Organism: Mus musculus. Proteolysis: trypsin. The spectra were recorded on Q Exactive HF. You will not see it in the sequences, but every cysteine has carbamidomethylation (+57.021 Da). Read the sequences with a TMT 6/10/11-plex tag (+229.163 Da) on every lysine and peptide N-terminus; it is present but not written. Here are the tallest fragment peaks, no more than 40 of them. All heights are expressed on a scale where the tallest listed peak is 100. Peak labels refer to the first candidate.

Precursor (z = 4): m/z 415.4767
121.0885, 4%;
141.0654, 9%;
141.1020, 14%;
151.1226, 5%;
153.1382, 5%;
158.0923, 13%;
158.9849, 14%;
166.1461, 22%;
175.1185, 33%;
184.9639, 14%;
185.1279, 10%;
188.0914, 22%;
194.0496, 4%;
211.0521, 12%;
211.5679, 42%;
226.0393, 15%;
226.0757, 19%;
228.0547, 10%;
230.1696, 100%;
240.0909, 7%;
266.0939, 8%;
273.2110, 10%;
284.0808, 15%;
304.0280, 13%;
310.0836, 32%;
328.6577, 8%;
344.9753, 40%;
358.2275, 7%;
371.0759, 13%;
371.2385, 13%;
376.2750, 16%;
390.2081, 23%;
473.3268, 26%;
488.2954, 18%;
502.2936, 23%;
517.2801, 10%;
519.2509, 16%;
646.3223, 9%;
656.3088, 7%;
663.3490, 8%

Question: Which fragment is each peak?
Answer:
ion	m/z
y1-NH3	158.0923
y1	175.1185
intact tag	230.1696
y5++	328.6577
y3	390.2081
b5++	502.2936
b3	517.2801
y4	519.2509
b4	646.3223
y5	656.3088

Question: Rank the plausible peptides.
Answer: GETEKHESQR
Match confidence: secure

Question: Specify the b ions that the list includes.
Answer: b3, b4 and b5.

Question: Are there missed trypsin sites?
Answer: The peptide has 1, after K5.